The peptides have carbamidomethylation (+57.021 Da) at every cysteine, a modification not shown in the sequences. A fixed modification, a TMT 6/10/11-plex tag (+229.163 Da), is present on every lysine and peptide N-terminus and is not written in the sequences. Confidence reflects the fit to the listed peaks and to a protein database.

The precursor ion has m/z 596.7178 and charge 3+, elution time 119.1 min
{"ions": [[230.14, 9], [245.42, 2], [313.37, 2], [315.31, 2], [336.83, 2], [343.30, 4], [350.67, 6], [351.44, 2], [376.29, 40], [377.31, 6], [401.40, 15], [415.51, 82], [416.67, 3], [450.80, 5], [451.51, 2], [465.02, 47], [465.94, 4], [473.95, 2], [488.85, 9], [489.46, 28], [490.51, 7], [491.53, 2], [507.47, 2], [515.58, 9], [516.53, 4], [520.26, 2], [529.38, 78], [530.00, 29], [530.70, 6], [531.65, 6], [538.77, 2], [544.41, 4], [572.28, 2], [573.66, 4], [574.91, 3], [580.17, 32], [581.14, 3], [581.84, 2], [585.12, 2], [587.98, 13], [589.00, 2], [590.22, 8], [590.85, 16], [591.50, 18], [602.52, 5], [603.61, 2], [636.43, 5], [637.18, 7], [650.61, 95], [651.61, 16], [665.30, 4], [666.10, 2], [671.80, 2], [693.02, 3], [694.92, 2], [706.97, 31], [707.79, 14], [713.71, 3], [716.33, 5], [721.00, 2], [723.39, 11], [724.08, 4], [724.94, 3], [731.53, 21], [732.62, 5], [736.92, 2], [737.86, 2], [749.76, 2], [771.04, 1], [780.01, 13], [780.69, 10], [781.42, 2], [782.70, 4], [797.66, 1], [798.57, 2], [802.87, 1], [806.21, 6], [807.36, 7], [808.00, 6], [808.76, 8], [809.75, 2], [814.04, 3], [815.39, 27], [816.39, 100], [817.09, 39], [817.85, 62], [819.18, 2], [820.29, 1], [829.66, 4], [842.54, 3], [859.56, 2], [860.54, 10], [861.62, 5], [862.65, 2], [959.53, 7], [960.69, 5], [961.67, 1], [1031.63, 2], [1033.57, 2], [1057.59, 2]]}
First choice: LKEVEELIK, probability 99%
Monoisotopic mass: 1787.1377 Da
Bonds covered: 7 of 8
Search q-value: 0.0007
From protein: Proteasome subunit alpha type (PSMA4, A0A671WYB7)
Observed mass: 1787.132 Da
Fragment assignments:
376.29 → y1
489.46 → y2
602.52 → y3
731.53 → y4
860.54 → y5
959.53 → y6
723.39 → y8 2+
343.30 → b1
829.66 → b3
415.51 → b3 2+
465.02 → b4 2+
529.38 → b5 2+
650.61 → b7 2+
706.97 → b8 2+
590.85 → prec-H2O 3+
377.31 → y1 M+1
490.51 → y2 M+1
603.61 → y3 M+1
732.62 → y4 M+1
861.62 → y5 M+1

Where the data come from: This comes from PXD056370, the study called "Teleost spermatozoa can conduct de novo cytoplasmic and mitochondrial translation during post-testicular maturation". Organism of origin: Sparus aurata. The protein sample was treated with trypsin for digestion. The spectra were recorded with CID fragmentation. Fragment tolerance: 0.5 m/z.